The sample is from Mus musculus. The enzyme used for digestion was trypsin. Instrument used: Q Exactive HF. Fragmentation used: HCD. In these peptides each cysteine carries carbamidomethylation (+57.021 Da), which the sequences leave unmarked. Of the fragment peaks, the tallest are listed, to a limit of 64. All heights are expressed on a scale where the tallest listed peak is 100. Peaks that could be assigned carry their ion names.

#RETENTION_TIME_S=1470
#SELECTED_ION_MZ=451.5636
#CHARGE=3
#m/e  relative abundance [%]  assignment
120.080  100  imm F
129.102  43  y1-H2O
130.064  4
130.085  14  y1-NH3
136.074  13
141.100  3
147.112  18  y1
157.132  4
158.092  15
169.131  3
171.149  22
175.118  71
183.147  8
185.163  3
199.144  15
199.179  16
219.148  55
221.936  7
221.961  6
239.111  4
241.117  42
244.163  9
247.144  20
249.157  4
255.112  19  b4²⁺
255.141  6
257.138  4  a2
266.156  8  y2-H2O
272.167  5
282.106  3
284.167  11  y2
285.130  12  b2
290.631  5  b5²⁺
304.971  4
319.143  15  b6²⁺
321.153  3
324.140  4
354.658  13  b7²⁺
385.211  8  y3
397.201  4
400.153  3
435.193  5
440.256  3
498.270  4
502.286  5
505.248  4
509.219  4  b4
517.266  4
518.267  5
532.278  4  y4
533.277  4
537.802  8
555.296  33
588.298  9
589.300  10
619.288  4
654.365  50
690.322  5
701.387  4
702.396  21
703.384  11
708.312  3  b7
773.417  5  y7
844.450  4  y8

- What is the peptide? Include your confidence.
  HFSHAGALFTHK - secure